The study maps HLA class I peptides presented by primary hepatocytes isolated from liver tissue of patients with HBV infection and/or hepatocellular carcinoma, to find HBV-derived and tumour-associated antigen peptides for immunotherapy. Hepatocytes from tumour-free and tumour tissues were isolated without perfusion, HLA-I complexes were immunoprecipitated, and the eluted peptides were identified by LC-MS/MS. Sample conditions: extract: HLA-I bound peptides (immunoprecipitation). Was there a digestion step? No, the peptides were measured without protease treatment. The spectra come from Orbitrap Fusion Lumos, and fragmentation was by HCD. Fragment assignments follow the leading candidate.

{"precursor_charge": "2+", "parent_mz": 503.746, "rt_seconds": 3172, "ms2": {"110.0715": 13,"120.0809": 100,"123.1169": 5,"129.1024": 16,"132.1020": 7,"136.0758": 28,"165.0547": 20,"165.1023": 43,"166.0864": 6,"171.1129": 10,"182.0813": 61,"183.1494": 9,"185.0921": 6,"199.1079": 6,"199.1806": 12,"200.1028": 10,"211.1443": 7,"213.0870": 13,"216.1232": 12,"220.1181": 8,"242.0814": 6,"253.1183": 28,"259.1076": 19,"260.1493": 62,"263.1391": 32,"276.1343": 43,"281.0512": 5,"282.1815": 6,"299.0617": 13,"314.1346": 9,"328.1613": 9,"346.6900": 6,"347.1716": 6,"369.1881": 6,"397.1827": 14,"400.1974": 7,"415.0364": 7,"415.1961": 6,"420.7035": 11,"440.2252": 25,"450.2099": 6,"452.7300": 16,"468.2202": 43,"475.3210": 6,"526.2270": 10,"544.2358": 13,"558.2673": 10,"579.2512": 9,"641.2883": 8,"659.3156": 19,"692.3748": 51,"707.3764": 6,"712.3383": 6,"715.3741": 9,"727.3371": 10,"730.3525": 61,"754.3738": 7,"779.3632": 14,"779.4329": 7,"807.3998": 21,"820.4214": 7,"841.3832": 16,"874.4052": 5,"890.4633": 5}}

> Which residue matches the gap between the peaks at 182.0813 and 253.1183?
With a residue mass of 71.0371, alanine (A) matches the gap of 71.0370.

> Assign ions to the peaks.
182.0813 → y1
253.1183 → y2
200.1028 → b2
328.1613 → b3
415.1961 → b4
544.2358 → b5
641.2883 → b6
754.3738 → b7
397.1827 → b4-H2O
526.2270 → b5-H2O
136.0758 → immonium Y

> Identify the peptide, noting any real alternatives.
AQQSEPIAY
Match probability: 0.99

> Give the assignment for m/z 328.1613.
That's b3 at m/z 328.1613, in other words the first 3 residues (AQQ), charge 1+.